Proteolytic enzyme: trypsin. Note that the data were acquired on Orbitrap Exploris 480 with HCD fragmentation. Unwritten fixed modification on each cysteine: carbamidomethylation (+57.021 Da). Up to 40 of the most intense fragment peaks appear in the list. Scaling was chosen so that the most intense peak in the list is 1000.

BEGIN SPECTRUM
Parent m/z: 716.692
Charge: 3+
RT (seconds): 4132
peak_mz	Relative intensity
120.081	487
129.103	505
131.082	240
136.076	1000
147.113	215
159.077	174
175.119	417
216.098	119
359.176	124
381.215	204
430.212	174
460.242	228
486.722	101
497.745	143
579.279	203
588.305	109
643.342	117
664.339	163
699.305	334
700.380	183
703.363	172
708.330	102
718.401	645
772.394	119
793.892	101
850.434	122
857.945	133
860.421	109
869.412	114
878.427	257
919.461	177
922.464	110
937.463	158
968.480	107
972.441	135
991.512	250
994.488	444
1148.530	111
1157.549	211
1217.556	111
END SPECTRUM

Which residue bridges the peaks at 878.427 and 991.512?
The match is leucine or isoleucine (L/I): gap 113.085, residue mass 113.084.

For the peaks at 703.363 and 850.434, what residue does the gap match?
Observed 147.071, residue mass 147.068, matched to phenylalanine (F).

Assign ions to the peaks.
120.081 is imm F, 129.103 is y1-H2O+, 131.082 is a2+, 136.076 is imm Y, 147.113 is y1+, 159.077 is b2+, 460.242 is y4+, 497.745 is y9++, 579.279 is y10++, 703.363 is y6+, 850.434 is y7+, 860.421 is b8-H2O+, 878.427 is b8+, 919.461 is y8-H2O+, 937.463 is y8+, 991.512 is b9+, 994.488 is y9+, 1157.549 is y10+

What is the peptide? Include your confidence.
SAFEKLDSIYGSFDKPSEK
Reliability: confident, 99%
Competing matches: none in contention

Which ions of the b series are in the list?
b2, b8 and b9.

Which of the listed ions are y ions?
y1, y4, y6, y7, y8, y9 and y10.

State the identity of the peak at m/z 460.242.
At m/z 460.242: y4+, corresponding to the last 4 residues (PSEK), charge 1+.

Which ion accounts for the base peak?
m/z 136.076 is imm Y: the immonium ion of tyrosine.